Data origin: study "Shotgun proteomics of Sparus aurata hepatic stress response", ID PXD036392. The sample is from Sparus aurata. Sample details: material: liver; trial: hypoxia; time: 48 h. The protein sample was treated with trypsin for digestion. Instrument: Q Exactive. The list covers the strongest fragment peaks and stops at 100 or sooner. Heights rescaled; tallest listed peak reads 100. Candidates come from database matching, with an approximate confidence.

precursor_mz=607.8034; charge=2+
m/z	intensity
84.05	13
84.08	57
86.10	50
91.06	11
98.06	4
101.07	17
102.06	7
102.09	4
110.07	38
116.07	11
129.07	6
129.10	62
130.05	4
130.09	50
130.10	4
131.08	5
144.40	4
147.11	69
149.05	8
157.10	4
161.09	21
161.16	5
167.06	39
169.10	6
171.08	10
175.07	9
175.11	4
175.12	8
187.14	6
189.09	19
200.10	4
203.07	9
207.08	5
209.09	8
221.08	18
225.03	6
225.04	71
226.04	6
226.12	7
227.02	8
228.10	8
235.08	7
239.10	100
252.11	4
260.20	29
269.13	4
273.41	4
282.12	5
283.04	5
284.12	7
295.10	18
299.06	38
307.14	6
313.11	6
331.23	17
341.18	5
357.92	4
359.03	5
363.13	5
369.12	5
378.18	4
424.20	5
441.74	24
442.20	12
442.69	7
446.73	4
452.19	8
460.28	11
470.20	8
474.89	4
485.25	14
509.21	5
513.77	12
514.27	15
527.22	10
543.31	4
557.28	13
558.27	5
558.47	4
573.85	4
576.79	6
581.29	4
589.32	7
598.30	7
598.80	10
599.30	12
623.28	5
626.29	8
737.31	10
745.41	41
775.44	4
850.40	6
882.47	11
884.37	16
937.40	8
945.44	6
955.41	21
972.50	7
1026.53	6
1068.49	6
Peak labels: 84.05 immonium E-H2O, 84.08 immonium K-NH3, 86.10 immonium L/I, 102.06 immonium E, 110.07 immonium H, 129.10 y1-H2O, 130.09 y1-NH3, 147.11 y1, 157.10 int. GV, 161.09 a2, 171.08 b2-H2O, 189.09 b2, 228.10 b3-H2O, 260.20 y2, 282.12 int. GSH, 331.23 y3, 441.74 y8^2, 442.20 a5, 442.69 b9^2, 452.19 b5-H2O, 460.28 y4, 470.20 b5, 485.25 y9^2, 509.21 b6-H2O, 513.77 y10^2, 514.27 y10^2+i, 527.22 b6, 557.28 y11^2, 589.32 y5, 598.30 a7, 598.80 precursor-H2O^2, 599.30 precursor-NH3^2, 626.29 b7, 745.41 y7, 882.47 y8, 884.37 b9, 937.40 b10-H2O, 955.41 b10, 1026.53 y10, 1068.49 b11
Match: TSGSHGVEEALK
How sure: 99%
Modified residues: none; Molecular formula: C50H83N15O20; Calculated mass: 1213.5939 Da; Bond coverage: 11 of 11; Protein's organism: Sparus aurata; Neutral mass: 1213.592 Da; Order not fixed by the main ion series: none